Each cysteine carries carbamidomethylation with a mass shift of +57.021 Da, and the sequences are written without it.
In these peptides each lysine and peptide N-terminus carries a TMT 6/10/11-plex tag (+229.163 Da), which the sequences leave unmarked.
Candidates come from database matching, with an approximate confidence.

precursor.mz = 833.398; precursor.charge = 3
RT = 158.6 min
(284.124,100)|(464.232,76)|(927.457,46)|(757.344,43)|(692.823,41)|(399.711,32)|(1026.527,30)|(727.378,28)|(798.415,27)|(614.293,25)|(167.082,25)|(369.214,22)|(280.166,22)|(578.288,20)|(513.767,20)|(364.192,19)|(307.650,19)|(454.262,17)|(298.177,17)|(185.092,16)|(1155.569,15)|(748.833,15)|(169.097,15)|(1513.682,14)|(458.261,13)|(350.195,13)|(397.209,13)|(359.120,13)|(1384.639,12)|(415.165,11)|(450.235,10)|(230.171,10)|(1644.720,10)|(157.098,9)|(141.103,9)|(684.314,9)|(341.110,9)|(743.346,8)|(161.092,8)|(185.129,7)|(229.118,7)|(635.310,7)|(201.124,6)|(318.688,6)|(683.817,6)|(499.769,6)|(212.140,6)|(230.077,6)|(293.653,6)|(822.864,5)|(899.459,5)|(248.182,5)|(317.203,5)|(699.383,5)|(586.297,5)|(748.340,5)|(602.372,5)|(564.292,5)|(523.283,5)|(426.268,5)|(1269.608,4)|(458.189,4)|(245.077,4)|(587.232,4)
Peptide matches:
  SHCIAEVENDEMPADLPSLAA (99%)
Modified residues: only the fixed ones; Molecular formula: C102[13C]4H169N26[15N]O38S2; Intensity explained: 92%; Bonds covered: 14 of 20; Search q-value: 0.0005; Protein: Albumin (ALB, P02768); Protein positions: 311-331; Protein's organism: Homo sapiens; Neutral mass: 2497.172 Da; Specificity: one end was not made by the enzyme; Order not fixed by the main ion series: P13-L16, P17-L19
Peak labels:
- 141.103: PA-CO internal
- 157.098: PS-CO internal
- 161.092: y2
- 167.082: PS-H2O internal
- 169.097: PA internal
- 185.092: PS internal
- 185.129: IA internal
- 201.124: SL internal
- 229.118: EV internal
- 230.077: ND internal
- 230.171: whole tag
- 245.077: DE internal
- 280.166: LPS-H2O internal
- 284.124: PAD internal
- 298.177: LPS internal
- 307.650: b3++
- 317.203: b1
- 341.110: END-H2O internal
- 359.120: END internal
- 364.192: b4++
- 369.214: PSLA internal
- 397.209: PADL internal
- 399.711: b5++
- 415.165: MPAD internal
- 426.268: a2
- 454.262: b2
- 458.189: VEND internal
- 458.261: y5
- 464.232: b6++
- 513.767: b7++
- 578.288: b8++
- 586.297: a3
- 614.293: b3
- 635.310: b9++
- 683.817: b10-H2O++
- 684.314: b10-NH3++
- 692.823: b10++
- 699.383: a4
- 727.378: b4
- 748.340: b11-H2O++
- 748.833: b11-NH3++
- 757.344: b11++
- 798.415: b5
- 822.864: b12++
- 899.459: a6
- 927.457: b6
- 1026.527: b7
- 1155.569: b8
- 1269.608: b9
- 1384.639: b10
- 1513.682: b11
- 1644.720: b12

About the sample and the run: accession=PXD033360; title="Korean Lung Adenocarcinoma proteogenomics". Source species: Homo sapiens. Experimental condition: material: lung tissue; clinical group: never-smoker lung adenocarcinoma without EGFR or ALK alteration; extract: tryptic peptides, high-pH reversed-phase fraction, global proteome; fraction: 9. The proteins were cleaved with trypsin. Acquisition details: instrument Q Exactive, fragmentation HCD.